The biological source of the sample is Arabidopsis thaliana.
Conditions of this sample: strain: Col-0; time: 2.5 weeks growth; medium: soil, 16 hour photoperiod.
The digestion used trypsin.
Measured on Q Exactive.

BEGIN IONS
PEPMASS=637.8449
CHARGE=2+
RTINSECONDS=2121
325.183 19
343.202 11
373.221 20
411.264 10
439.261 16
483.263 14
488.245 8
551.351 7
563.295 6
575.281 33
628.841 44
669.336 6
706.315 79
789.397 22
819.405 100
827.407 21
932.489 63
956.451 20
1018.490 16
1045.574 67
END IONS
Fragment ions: 373.221: y3 +TPR, 488.245: y4 +D, 575.281: y5 +S, 706.315: y6 +M, 819.405: y7 +L, 932.489: y8 +L, 1045.574: y9 +L, 343.202: b3 +QTL, 325.183: b3-H2O, 439.261: b4-NH3, 551.351: b5-H2O, 628.841: precursor-H2O++
Best hit: QTLLLMSDTPR - 99%
Modifications: none | Formula: C54H95N15O18S | Monoisotopic mass: 1273.6700 Da | Precursor error: +4.1 ppm | Explained intensity: 80% | Backbone bonds with an ion: 7 of 10 | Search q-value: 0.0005 | Precursor neutral mass: 1273.675 Da